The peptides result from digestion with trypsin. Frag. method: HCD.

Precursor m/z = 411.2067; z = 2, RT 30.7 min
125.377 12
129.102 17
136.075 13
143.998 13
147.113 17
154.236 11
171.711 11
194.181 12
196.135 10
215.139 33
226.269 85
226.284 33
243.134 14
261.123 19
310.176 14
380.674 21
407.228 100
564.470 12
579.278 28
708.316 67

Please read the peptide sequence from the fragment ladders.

The neutral mass is 820.399 Da for the 2+ precursor at m/z 411.2067.

y fragments, read from the C-terminus, starting with one water and one proton (19.018):
y1 147.113: +128.095 = K
y2 310.176: +163.063 = Y
y3 407.228: +97.052 = P
y5 579.278: +172.050 = a mass that would fit D + G
y6 708.316: +129.038 = E
Delta mass, final y ion to intact peptide (MH+): 113.09 = L/I

Sequence with mass gaps: LE{172.050}PYK. I and L are not distinguished.

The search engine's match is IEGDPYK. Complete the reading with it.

GD accounts for the 172.050 gap (calc. 172.048).
Calculated mass 820.397 Da; observed 820.399 Da.

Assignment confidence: 0.99
Ion assignments:
y1-H2O 129.10
imm. Y 136.08
y1 147.11
a2 215.14
b2 243.13
internal-PY 261.12
y2 310.18
y3 407.23
y5 579.28
y6 708.32